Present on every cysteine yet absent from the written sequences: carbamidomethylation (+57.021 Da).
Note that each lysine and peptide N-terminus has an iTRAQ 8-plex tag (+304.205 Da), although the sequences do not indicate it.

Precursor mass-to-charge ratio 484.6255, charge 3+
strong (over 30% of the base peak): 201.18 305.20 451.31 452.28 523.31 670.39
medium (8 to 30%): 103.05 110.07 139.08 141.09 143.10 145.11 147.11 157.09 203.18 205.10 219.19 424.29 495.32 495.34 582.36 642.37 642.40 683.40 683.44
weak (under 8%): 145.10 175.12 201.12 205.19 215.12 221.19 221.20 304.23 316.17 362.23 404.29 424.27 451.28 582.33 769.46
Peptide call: FAFVTMK
How sure: almost certain
Other possibilities: nothing close
Modified residues: only the fixed ones
Chemical formula: C55[13C]14H110N14[15N]2O15S
Calculated monoisotopic mass: 1450.8468 Da
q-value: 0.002
Observed mass: 1450.855 Da
Fragment assignments: 201.12 int VT, 424.29 a_1, 451.31 y_1, 452.28 b_1, 495.32 a_2, 523.31 b_2, 582.36 y_2, 642.40 a_3, 670.39 b_3, 683.40 y_3, 769.46 b_4

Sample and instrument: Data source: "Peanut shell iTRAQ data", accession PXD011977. The sample analysed here came from Arachis hypogaea. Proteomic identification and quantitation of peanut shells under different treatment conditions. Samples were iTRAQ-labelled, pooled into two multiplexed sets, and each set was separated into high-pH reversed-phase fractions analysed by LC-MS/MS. Protease used: trypsin. MS/MS acquired on TripleTOF 5600.